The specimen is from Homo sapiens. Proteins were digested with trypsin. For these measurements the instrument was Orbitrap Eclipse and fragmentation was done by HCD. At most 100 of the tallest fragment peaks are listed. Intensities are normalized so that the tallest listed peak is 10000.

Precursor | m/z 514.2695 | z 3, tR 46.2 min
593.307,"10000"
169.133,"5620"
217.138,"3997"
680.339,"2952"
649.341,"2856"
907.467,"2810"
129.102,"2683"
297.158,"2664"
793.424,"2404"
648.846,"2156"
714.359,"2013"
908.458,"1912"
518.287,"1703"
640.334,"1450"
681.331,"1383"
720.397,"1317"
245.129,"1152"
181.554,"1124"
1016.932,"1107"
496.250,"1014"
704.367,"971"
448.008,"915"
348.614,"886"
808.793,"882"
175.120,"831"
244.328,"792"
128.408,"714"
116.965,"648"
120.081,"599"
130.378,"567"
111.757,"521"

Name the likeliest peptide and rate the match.
LMGGFKNLSPSFSR - 0.99

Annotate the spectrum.
mz,ion
175.120,y1+
496.250,y4+
593.307,y5+
297.158,y5++
680.339,y6+
793.424,y7+
907.467,y8+
518.287,y9++
648.846,y12++
714.359,y13++
245.129,b2+
640.334,b12++
217.138,a2+
120.081,immonium F

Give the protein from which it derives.
Lysine-rich nucleolar protein 1 (KNOP1, Q1ED39), residues 379 to 392.